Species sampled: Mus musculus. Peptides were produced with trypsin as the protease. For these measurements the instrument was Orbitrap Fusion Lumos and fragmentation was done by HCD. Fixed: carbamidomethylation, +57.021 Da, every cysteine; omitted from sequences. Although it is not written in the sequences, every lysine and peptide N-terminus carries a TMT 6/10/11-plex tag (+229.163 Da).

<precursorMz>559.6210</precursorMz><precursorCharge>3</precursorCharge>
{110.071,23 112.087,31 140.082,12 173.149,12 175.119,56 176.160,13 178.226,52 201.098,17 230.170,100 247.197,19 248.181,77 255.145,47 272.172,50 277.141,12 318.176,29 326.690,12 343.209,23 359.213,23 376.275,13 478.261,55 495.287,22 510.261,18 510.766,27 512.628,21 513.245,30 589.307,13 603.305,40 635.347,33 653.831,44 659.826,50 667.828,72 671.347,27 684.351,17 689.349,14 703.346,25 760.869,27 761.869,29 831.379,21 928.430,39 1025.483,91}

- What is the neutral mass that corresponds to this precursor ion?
  That works out to 1675.841 Da: (m/z − 1.00728) × 3.

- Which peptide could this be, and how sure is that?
  EHRPPCAQEAPR
ID confidence: very high
Competing matches: none close

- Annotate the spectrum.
  immonium H = 110.071, immonium R-NH3 = 112.087, y1 = 175.119, tag ion = 230.170, y2-NH3 = 255.145, y2 = 272.172, b3-NH3^2 = 318.176, b3^2 = 326.690, y3 = 343.209, b1 = 359.213, b2-H2O = 478.261, y9^2 = 513.245, b8^2 = 603.305, b3-NH3 = 635.347, y11^2 = 659.826, b9^2 = 667.828, y6 = 671.347, b10^2 = 703.346, y7 = 831.379, y8 = 928.430, y9 = 1025.483

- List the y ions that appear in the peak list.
  y1, y2, y3, y6, y7, y8, y9 and y11.

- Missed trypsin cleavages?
  No missed cleavages.

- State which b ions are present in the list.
  b1, b3, b8, b9 and b10.